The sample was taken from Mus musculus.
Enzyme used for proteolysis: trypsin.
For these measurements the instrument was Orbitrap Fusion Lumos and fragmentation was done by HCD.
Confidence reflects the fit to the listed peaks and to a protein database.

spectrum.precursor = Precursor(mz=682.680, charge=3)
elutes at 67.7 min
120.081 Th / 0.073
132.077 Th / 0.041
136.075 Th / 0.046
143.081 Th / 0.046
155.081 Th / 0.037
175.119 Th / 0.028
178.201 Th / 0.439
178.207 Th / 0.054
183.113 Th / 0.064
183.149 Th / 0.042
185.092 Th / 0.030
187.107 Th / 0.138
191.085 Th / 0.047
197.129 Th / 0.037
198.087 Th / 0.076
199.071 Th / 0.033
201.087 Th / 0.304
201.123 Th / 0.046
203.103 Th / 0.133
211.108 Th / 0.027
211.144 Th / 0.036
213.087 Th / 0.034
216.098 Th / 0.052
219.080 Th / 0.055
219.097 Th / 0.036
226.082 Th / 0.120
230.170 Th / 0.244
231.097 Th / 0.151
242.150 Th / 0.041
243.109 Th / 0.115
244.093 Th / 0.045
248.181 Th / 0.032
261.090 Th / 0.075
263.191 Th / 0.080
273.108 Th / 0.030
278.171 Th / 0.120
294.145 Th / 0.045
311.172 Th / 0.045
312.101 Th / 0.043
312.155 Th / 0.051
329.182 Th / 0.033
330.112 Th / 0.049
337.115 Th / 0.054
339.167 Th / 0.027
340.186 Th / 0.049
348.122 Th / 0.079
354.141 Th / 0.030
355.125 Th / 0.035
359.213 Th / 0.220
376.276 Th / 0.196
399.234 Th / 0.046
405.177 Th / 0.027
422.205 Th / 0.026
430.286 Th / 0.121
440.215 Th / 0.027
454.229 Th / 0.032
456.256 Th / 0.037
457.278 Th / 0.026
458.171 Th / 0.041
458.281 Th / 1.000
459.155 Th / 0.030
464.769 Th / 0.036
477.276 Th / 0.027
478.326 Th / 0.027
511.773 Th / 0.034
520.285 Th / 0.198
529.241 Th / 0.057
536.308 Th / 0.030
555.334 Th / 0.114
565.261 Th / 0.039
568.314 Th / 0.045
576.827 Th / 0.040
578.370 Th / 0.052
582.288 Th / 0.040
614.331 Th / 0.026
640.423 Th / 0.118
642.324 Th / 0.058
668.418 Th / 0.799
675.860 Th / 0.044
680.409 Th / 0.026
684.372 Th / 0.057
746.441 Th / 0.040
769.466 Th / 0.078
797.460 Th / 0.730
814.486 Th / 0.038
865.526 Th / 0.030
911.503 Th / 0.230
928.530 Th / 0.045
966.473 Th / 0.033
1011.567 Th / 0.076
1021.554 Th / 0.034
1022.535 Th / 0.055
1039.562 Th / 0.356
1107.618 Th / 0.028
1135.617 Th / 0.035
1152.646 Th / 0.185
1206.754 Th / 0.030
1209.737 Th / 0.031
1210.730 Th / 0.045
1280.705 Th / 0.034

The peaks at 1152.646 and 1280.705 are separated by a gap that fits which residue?
With a residue mass of 128.059, glutamine (Q) matches the gap of 128.059.

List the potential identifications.
[TMT6plex]-EVPLENQLQSMEVTEA - 99%

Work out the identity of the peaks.
mz,ion
219.10,y2
359.21,b1
458.28,b2
555.33,b3
668.42,b4
797.46,b5
911.50,b6
1039.56,b7
1152.65,b8
1280.71,b9
201.09,y2-H2O
1021.55,b7-H2O
1022.54,b7-NH3
1135.62,b8-NH3
430.29,a2
640.42,a4
769.47,a5
1011.57,a7
183.11,int(VT-H2O)
183.15,int(PL-CO)
191.09,int(SM-CO)
197.13,int(VP)
198.09,int(QS-H2O)
201.12,int(VT)
203.10,int(TE-CO)
211.14,int(PL)
213.09,int(TE-H2O)
216.10,int(QS)
219.08,int(SM)
226.08,int(EN-H2O)
231.10,int(TE)
242.15,int(QL)
243.11,int(NQ)
244.09,int(EN)
261.09,int(ME)
311.17,int(LQS-H2O)
329.18,int(LQS)
330.11,int(SME-H2O)
340.19,int(PLE)
348.12,int(SME)
454.23,int(PLEN)
582.29,int(PLENQ)
230.17,intact tag

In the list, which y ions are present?
y2.

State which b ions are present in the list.
b1, b2, b3, b4, b5, b6, b7, b8 and b9.

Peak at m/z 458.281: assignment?
Identity of m/z 458.281: b2 - the first 2 residues (EV), charge 1+.